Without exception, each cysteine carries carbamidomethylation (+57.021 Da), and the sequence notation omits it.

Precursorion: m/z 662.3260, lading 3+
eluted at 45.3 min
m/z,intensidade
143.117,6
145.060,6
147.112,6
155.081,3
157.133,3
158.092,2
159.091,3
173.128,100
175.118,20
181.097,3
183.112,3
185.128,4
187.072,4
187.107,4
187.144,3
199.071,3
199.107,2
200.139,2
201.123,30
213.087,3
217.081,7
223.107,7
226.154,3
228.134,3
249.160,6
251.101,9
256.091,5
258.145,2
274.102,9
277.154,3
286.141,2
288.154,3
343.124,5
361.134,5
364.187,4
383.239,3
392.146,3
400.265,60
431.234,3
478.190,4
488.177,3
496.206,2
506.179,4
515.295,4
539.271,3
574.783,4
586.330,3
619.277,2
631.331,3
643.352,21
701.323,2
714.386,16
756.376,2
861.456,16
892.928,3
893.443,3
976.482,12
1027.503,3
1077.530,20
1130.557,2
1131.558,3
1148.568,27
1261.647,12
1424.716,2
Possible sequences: {"SLSGESYLATDFAGADPKR": "confident"}
Modifications: none
Molecular formula: C86H133N23O31
Intensity explained: 87%
Cleavages seen: 15 of 18
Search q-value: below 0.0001
Source protein: Delta-1-pyrroline-5-carboxylate synthase (P5CS, B7GBH2)
Residues: 721-739
Observed mass: 1983.956 Da
Fragment matches: 175.118 [y1]; 400.265 [y3]; 515.295 [y4]; 586.330 [y5]; 643.352 [y6]; 714.386 [y7]; 861.456 [y8]; 431.234 [y8^2+]; 976.482 [y9]; 1077.530 [y10]; 539.271 [y10^2+]; 1148.568 [y11]; 574.783 [y11^2+]; 1261.647 [y12]; 631.331 [y12^2+]; 1424.716 [y13]; 756.376 [y14^2+]; 892.928 [y17^2+]; 201.123 [b2]; 288.154 [b3]; 158.092 [y1-17]; 383.239 [y3-17]; 1130.557 [y11-18]; 183.112 [b2-18]; 173.128 [a2]; 145.060 [int(SG)]; 157.133 [int(LA-28)]; 185.128 [int(LA)]; 187.072 [int(GE)]; 199.071 [int(ES-18)]; 213.087 [int(DP)]; 217.081 [int(ES)]; 223.107 [int(SY-28)]; 226.154 [int(PK)]; 249.160 [int(YL-28)]; 251.101 [int(SY)]; 256.091 [int(SGE-18)]; 258.145 [int(LSG)]; 274.102 [int(SGE)]; 277.154 [int(YL)]; 361.134 [int(SGES)]; 364.187 [int(SYL)]; 1131.558 [y11-18 iso1]

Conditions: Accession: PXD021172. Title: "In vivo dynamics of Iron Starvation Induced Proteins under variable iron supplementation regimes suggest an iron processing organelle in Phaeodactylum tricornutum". The sample was prepared from Phaeodactylum tricornutum. Experimental condition: material: cells. Proteolysis: trypsin. Instrument of acquisition: Q Exactive Plus.